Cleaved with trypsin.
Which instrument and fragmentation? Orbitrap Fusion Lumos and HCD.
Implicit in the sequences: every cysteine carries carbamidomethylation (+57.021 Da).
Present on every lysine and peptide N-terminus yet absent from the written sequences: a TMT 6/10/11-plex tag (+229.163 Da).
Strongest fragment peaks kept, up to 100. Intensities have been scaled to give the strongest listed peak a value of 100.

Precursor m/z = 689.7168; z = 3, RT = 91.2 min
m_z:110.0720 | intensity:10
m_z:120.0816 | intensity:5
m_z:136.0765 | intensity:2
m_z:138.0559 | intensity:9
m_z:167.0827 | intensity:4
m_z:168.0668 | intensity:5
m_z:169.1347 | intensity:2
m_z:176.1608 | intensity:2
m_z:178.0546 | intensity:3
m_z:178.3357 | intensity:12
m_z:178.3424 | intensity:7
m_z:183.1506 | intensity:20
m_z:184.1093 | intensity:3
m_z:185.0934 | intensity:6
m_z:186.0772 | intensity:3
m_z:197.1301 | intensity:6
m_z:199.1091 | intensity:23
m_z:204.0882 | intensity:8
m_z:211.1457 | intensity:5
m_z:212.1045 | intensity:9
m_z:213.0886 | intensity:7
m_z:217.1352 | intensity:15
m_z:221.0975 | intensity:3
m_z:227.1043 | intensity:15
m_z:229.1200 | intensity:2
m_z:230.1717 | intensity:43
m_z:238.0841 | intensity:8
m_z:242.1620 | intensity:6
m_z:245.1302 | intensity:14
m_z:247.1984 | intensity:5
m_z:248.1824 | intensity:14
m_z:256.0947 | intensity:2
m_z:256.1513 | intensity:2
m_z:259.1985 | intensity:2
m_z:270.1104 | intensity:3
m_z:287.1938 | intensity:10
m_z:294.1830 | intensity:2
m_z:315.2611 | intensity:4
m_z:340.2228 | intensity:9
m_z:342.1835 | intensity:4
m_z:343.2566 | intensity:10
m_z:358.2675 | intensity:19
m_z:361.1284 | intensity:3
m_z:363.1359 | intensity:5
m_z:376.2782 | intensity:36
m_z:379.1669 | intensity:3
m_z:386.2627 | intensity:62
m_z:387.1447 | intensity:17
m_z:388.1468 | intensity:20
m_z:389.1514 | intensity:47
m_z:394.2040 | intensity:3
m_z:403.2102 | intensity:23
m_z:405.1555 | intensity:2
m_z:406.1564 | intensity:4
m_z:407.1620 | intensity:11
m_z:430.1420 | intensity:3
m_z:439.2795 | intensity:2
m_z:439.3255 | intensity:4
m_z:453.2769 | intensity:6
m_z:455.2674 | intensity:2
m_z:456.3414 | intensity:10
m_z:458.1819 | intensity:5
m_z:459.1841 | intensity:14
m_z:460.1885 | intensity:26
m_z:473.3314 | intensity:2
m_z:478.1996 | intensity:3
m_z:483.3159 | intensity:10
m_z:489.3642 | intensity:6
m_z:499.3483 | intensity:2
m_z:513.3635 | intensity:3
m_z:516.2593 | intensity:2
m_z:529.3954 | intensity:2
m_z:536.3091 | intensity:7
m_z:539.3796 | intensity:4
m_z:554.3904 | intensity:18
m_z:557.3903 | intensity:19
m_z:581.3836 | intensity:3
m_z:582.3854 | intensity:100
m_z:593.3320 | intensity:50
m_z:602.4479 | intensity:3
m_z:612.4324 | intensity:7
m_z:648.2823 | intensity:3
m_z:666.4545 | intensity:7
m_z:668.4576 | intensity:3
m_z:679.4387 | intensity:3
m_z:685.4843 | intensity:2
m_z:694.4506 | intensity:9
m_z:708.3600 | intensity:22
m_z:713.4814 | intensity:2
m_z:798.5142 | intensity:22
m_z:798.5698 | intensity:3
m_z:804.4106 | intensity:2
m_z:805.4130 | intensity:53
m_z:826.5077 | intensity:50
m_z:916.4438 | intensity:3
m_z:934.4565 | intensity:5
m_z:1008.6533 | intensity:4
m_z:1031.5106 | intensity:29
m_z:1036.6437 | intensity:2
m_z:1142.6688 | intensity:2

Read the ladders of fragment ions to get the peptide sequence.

From precursor m/z 689.7168 and charge 3+, the neutral mass comes to 2066.129 Da.

In the y series, reading runs from the C-terminus and begins at water plus a proton (19.018):
y1 376.2782: +357.2604 = K(+229.16)
y2 536.3091: +160.0309 = C(+57.02)
y3 593.3320: +57.0229 = G
y4 708.3600: +115.0280 = D
y5 805.4130: +97.0530 = P
y6 934.4565: +129.0435 = E
y7 1031.5106: +97.0541 = P
MH+ minus the last y ion: 1035.63 = a stretch of undetermined residues

The b series is read from the N-terminus and starts from a proton (1.007):
b1 287.1938: +286.1865 = G with the terminal +229.16
b2 386.2627: +99.0689 = V
b3 483.3159: +97.0532 = P
b4 582.3854: +99.0695 = V
b5 679.4387: +97.0533 = P
b6 826.5077: +147.0690 = F
b8 1036.6437: +210.1360 = a gap, perhaps L/I + P

That gives GVPVPF(210.1360 Da)PEPDGCK; these steps do not settle the rest.

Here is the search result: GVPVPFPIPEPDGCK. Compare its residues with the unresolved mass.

- PI: calculated 210.137, observed 210.1360
The peptide's calculated mass is 2066.128 Da.

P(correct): 99%
Marked peaks: y1 at 376.2782, y2 at 536.3091, y3 at 593.3320, y4 at 708.3600, y5 at 805.4130, y5^2+ at 403.2102, y6 at 934.4565, y7 at 1031.5106, y7^2+ at 516.2593, b1 at 287.1938, b2 at 386.2627, b3 at 483.3159, b4 at 582.3854, b5 at 679.4387, b6 at 826.5077, b8 at 1036.6437, y5-H2O^2+ at 394.2040, y6-H2O at 916.4438, a1 at 259.1985, a2 at 358.2675, a4 at 554.3904, a6 at 798.5142, a8 at 1008.6533, int VP-CO at 169.1347, int PI-CO at 183.1506, int PD-CO at 185.0934, int VP at 197.1301, int PE-CO at 199.1091, int PI at 211.1457, int PD at 213.0886, int PF-CO at 217.1352, int PE at 227.1043, int PF at 245.1302, int PDG at 270.1104, int PVP at 294.1830, int PFP at 342.1835, int PDGC at 430.1420, int PFPI at 455.2674, imm F at 120.0816, whole tag at 230.1717